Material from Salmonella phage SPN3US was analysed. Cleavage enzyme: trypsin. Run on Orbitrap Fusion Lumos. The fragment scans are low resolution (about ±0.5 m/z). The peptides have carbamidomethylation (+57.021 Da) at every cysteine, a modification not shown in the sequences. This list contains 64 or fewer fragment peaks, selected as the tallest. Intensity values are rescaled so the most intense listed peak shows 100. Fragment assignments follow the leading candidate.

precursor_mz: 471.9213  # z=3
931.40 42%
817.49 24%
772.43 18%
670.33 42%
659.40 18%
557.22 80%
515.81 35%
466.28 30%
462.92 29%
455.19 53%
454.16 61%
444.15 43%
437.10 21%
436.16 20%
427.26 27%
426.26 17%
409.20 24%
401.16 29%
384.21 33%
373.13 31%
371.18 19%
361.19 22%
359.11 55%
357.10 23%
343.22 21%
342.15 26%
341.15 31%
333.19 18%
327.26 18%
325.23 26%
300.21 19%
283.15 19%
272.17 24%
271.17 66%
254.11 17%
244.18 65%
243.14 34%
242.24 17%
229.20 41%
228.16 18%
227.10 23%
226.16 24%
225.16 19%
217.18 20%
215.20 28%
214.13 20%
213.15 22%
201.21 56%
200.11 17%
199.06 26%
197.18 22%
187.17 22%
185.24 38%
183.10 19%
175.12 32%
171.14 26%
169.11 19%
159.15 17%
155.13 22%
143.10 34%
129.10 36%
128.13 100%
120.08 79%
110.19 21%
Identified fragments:
175.12  y1 +R
333.19  y3 +GT
557.22  y5 +SH
670.33  y6 +I
817.49  y7 +F
409.20  y7²⁺
931.40  y8 +N
515.81  y9²⁺ +V
271.17  b2 +[Acetyl]-LD
384.21  b3 +I
373.13  b6²⁺ +VNF
128.13  a1
243.14  a2
110.19  H immonium
120.08  F immonium
Sequence: [Acetyl]-LDIVNFISHGTR
How sure: favoured
Close rivals: -